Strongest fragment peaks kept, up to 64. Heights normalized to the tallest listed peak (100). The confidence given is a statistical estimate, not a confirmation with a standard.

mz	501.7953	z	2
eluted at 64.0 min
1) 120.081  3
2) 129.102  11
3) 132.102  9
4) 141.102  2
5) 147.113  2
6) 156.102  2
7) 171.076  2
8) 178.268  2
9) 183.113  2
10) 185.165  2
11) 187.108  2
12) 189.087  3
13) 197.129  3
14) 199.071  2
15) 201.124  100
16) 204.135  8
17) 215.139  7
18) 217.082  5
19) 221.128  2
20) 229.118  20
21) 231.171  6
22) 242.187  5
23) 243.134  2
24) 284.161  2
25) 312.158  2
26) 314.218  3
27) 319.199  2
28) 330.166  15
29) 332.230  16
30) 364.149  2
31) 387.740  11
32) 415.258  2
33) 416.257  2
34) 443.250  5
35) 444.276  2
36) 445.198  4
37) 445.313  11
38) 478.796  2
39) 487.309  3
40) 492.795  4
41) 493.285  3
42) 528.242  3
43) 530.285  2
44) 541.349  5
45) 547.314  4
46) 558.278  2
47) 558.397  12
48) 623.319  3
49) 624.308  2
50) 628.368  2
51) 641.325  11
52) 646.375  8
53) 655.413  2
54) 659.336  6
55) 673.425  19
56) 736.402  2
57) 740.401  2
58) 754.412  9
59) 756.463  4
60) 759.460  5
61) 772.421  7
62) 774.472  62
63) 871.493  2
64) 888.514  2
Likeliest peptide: DITDIIKGK
Reliability: 99%
PTMs: none | Molecular formula: C44H79N11O15 | Calculated monoisotopic mass: 1001.5757 Da | Precursor mass error: +0.3 ppm | Intensity explained: 74% | Bond coverage: 7 of 8 | Protein: Dedicator of cytokinesis protein 2 (DOCK2, Q92608) | Neutral mass: 1001.576 Da | Stretches of unproven order: D1-I2
Peaks accounted for: 147.11 -> y1, 204.14 -> y2, 332.23 -> y3, 445.31 -> y4, 558.40 -> y5, 673.43 -> y6, 774.47 -> y7, 387.74 -> y7++, 229.12 -> b2, 330.17 -> b3, 445.20 -> b4, 558.28 -> b5, 129.10 -> y1-H2O, 187.11 -> y2-NH3, 314.22 -> y3-H2O, 655.41 -> y6-H2O, 756.46 -> y7-H2O, 312.16 -> b3-H2O, 201.12 -> a2, 530.29 -> a5, 492.80 -> precursor-H2O++, 493.29 -> precursor-NH3++, 189.09 -> internal TD-CO, 197.13 -> internal IT-H2O, 199.07 -> internal TD-H2O, 215.14 -> internal IT, 217.08 -> internal TD, 242.19 -> internal IK, 443.25 -> internal ITDI

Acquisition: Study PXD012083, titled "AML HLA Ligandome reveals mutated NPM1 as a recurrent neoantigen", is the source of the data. organism=Homo sapiens. The study profiles HLA class I and class II (HLA-DR) ligandomes of primary acute myeloid leukemia tumor samples and two AML cell lines to look for endogenous neoantigens from recurrent shared mutations such as NPM1. Thirteen patient PBMC samples were each measured three times with complementary acquisition methods on an Orbitrap Elite, and the cell lines were measured on a Fusion Lumos. Sample details: clinical group: acute myeloid leukemia; extract: HLA-bound peptides (immunoprecipitation). No protease was used to prepare these peptides. Method used for fragmentation: HCD.